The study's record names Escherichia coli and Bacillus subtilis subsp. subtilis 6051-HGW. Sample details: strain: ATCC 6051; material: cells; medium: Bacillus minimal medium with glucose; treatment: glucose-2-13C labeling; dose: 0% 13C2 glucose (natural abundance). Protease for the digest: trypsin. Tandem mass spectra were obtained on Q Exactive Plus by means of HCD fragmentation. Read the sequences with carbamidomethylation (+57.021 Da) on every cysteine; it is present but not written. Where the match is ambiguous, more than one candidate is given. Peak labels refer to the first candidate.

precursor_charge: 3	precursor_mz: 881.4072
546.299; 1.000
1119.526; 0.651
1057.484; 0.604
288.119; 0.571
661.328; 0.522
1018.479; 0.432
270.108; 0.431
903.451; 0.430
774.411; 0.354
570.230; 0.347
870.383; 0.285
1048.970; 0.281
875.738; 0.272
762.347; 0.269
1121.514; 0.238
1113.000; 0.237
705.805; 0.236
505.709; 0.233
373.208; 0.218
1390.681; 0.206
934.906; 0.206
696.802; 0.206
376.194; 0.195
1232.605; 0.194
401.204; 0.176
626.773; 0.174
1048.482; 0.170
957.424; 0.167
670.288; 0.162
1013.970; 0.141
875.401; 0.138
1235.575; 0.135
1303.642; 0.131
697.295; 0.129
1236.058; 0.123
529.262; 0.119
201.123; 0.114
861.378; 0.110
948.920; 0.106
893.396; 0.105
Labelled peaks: 376.194 y3+ +SNR | 546.299 y5+ +GI | 661.328 y6+ +D | 774.411 y7+ +I | 903.451 y8+ +E | 1018.479 y9+ +D | 1119.526 y10+ +T | 1232.605 y11+ +L | 1303.642 y12+ +A | 1390.681 y13+ +S | 893.396 y16++ +D[+37.9469]EI | 957.424 y17++ +Q | 1013.970 y18++ +I | 1057.484 y19++ +S | 1121.514 y20++ +Q | 1235.575 y22++ +DL | 288.119 b3+ +ATD | 401.204 b4+ +L | 529.262 b5+ +Q | 948.920 y17-NH3++ | 1048.482 y19-H2O++ | 1048.970 y19-NH3++ | 1113.000 y20-NH3++ | 270.108 b3-H2O+ | 373.208 a4+ | 875.401 precursor-H2O+++ | 875.738 precursor-NH3+++ | 201.123 int(SI)
ID: ATDLQSIQDEISALTDEIDGISNR, carrying a calcium ion in place of two protons (+37.947 Da) at an undetermined site [highly likely]
Protein match: Flagellin (hag, P02968)
Position in protein: 106-129
Measured neutral mass: 2641.200 Da